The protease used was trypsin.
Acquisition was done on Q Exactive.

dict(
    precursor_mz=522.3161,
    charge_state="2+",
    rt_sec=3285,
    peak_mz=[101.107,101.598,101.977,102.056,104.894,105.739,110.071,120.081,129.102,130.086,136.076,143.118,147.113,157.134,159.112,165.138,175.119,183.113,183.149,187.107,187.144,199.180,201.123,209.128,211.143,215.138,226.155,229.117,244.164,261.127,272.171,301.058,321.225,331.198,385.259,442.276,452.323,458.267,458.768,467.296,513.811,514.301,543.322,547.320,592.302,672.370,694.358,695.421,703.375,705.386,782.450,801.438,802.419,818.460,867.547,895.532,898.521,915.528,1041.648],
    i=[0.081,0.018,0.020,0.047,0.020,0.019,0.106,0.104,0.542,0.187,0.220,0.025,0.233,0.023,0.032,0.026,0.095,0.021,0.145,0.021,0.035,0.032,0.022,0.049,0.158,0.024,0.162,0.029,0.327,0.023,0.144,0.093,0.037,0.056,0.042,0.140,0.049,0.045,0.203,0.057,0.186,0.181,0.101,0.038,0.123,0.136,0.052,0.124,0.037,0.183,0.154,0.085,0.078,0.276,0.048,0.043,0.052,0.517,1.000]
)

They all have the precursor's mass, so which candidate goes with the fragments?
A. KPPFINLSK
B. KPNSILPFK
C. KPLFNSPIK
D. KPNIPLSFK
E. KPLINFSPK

The answer is E.

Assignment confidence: almost certain
Fragment matches:
ion	m/z
y1	147.113
y2	244.164
y3	331.198
y5	592.302
y6	705.386
y8	915.528
y8 2+	458.267
b2	226.155
b4	452.323
y1-H2O	129.102
y1-NH3	130.086
y7-NH3	801.438
b2-NH3	209.128
b3-H2O	321.225
b6-H2O	695.421
b7-H2O	782.450
a1	101.107
immonium F	120.081
Apparently also in the isolation window: KAIAM[Oxidation]YAEETGLPR, charge 3, m/z 522.61; its peaks: y1 175.119, y2 272.171, y4 442.276, y5 543.322, y6 672.370, b6 694.358